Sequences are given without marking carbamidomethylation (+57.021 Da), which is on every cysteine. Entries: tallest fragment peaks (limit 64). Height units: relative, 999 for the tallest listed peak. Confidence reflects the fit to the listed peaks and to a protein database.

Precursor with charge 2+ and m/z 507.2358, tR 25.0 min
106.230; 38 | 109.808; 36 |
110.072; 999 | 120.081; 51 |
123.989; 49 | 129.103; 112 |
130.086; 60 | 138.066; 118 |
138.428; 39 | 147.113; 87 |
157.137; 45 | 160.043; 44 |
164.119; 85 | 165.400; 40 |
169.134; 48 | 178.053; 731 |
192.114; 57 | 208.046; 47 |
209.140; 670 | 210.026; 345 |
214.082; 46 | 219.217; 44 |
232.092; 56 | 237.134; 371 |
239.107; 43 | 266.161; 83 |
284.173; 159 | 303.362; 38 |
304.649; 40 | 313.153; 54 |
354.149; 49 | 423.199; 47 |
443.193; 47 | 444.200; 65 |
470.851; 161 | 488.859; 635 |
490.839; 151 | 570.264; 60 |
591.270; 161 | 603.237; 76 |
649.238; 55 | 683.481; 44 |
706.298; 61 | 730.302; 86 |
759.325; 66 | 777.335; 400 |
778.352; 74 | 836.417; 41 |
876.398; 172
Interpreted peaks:
ion	m/z
imm(H)	110.07
imm(F)	120.08
y1-H2O	129.10
y1-NH3	130.09
y1	147.11
a2	209.14
b2	237.13
y2-H2O	266.16
y2	284.17
b4	423.20
y3	444.20
b5	570.26
y4	591.27
y5	706.30
b6	730.30
y6-H2O	759.33
y6	777.34
y7	876.40
Peptide: HVADFCHK
Chance of being right: 0.99
Other possibilities: none
Error: +2.1 ppm
Matched intensity: 52%
Measured neutral mass: 1012.457 Da
Residues the ladder does not order: none

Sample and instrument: The digesting enzyme was trypsin. MS2 spectra: HCD, acquired on Q Exactive.